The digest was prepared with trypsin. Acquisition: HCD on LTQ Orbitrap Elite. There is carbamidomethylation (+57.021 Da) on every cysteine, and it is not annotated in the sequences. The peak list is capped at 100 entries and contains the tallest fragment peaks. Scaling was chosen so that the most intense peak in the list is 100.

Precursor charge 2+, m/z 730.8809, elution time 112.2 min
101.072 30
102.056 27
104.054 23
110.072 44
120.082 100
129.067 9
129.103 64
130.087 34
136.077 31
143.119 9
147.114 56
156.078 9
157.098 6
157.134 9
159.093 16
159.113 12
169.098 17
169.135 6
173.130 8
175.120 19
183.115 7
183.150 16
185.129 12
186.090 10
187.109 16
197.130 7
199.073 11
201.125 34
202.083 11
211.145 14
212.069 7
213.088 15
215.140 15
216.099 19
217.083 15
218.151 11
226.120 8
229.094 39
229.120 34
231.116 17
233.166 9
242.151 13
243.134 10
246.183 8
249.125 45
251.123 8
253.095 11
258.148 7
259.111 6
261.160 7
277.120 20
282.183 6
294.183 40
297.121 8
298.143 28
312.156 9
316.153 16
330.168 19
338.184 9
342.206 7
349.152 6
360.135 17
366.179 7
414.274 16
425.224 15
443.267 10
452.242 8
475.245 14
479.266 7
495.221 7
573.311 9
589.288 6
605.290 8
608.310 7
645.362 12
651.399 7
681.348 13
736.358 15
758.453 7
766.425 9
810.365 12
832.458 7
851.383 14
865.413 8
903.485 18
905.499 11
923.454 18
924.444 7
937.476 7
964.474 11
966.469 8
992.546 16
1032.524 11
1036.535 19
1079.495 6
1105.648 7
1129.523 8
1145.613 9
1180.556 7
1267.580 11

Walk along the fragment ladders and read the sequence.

The neutral mass of the precursor (m/z 730.8809, 2+) is 1459.747 Da.

y ladder, read from the C-terminal end, beginning with water plus a proton (19.018):
y1 147.114: +128.096 = K
y2 294.183: +147.069 = F
y3 425.224: +131.041 = M
y5 651.399: +226.175 = tentatively L/I + L/I
y6 766.425: +115.026 = D
y7 903.485: +137.060 = H
y8 1032.524: +129.039 = E
y9 1145.613: +113.089 = L/I
The gap from the last y ion to the whole peptide (MH+) is 315.14, which corresponds to tentatively E + W, order unknown

The b ions, taken from the N-terminus, build up from a proton (1.007):
b2 187.109: +186.102 = tentatively S + V, order unknown
b3 316.153: +129.044 = E
b 810.365: +494.212 = a gap (residues unknown)
b 923.454: +113.089 = L/I
b 1036.535: +113.081 = L/I
From: last b ion; to: whole peptide (MH+ - H2O); difference: 406.21 = a gap (residues unknown)

The steps fix <186.102>ELEHDLLMFK, where a mass stands for residues that they leave open. Each L may be isoleucine.

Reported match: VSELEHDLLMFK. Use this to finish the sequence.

186.102 = VS (calculated 186.100)
Whole peptide: calculated 1459.738 Da, measured 1459.747.

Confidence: very high
Fragment matches: 120.082 = imm(F) | 129.103 = y1-H2O+ | 147.114 = y1+ | 110.072 = imm(H) | 294.183 = y2+ | 130.087 = y1-NH3+ | 298.143 = b3-H2O+ | 102.056 = imm(E) | 104.054 = imm(M) | 1036.535 = b9+ | 330.168 = internal SEL | 923.454 = b8+ | 903.485 = y7+ | 169.098 = b2-H2O+ | 187.109 = b2+ | 316.153 = b3+ | 425.224 = y3+ | 681.348 = y11++ | 159.113 = a2+ | 810.365 = b7+ | 1032.524 = y8+ | 312.156 = internal SEL-H2O | 573.311 = y9++ | 1145.613 = y9+ | 766.425 = y6+ | 452.242 = y7++ | 651.399 = y5+ | 495.221 = internal LEHD | 342.206 = internal DLL | 479.266 = internal HDLL | 366.179 = internal HDL
Likely also present: EFIDLSSQSTDIDFNHYR (3+), giving 175.120 = y1+ | 277.120 = b2+ | 338.184 = y2+ | 475.245 = y3+ | 589.288 = y4+ | 736.358 = y5+ | 851.383 = y6+ | 964.474 = y7+ | 1079.495 = y8+ | 1267.580 = y10+